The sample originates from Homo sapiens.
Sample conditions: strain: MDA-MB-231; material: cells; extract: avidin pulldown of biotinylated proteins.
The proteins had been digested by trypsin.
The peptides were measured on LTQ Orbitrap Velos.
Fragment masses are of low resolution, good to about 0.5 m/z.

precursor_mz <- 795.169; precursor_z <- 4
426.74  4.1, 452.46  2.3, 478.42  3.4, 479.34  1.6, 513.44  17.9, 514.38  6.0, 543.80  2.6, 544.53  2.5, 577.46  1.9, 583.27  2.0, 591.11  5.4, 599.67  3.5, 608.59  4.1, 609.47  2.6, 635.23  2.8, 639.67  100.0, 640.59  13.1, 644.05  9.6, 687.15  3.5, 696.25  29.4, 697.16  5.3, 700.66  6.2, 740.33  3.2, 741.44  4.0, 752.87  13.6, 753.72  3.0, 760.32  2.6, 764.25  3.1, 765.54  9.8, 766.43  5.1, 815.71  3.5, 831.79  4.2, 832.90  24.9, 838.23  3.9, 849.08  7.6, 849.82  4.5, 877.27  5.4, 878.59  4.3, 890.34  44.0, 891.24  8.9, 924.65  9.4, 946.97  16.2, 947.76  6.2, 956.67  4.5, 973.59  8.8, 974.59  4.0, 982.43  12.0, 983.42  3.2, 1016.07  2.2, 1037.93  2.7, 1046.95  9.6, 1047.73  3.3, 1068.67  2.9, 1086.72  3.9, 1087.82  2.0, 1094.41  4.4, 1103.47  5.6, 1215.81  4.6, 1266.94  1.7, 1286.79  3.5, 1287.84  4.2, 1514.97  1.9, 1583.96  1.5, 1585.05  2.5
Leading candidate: [Formyl]-KDGNASGTTLLEALDC[Carbamidomethyl]ILPPTRPTDKPLR
Confidence: very weak
Competing matches: K[Formyl]DGNASGTTLLEALDC[Carbamidomethyl]ILPPTRPTDKPLR (very weak)
Peak labels under the best match: 513.44: y4, 583.27: b6-H2O, 591.11: y10++, 608.59: b12++, 639.67: y11++, 644.05: b13++, 696.25: y12++, 700.66: b14++, 741.44: b8-H2O, 752.87: y13++, 832.90: y14++, 838.23: b16++, 890.34: y15++, 946.97: y16++, 973.59: b10, 974.59: b10 isotope, 982.43: y17++, 1046.95: y18++, 1068.67: b11-H2O, 1086.72: b11, 1087.82: b11 isotope, 1215.81: b12, 1286.79: b13, 1514.97: b15